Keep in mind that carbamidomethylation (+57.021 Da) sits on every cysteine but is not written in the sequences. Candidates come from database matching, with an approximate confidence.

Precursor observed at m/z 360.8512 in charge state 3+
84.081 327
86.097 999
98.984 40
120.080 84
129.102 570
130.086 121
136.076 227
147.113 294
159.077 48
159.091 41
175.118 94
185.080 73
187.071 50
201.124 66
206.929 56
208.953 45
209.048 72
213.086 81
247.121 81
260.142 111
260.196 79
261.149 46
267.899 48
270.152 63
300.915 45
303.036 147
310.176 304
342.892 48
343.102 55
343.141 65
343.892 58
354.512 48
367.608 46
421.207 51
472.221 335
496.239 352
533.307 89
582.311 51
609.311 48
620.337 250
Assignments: 84.081: imm. K-NH3 | 86.097: imm. L/I | 129.102: y1-H2O | 130.086: y1-NH3 | 136.076: imm. Y | 147.113: y1 | 159.077: internal GE-CO | 187.071: internal GE | 213.086: internal PD | 260.142: b2 | 310.176: y2 | 421.207: y3-H2O | 472.221: b4 | 496.239: y4
Peptide: KMPDIGEYK, probability 99%
Mods: none; Molecular formula: C48H77N11O15S; Monoisotopic mass: 1079.5321 Da; Precursor error: -0.3 ppm; Intensity explained: 68%; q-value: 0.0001; Residues the ladder does not order: K1-M2, P3-D4, G6-E7

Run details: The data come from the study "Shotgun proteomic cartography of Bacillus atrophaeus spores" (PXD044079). Biological source: Bacillus atrophaeus ATCC 9372. Sample conditions: strain: ATCC 9372; material: spores; extract: SDS-PAGE single band, trypsin digest. Enzymatic digestion was performed using trypsin. These spectra were measured on Q Exactive HF.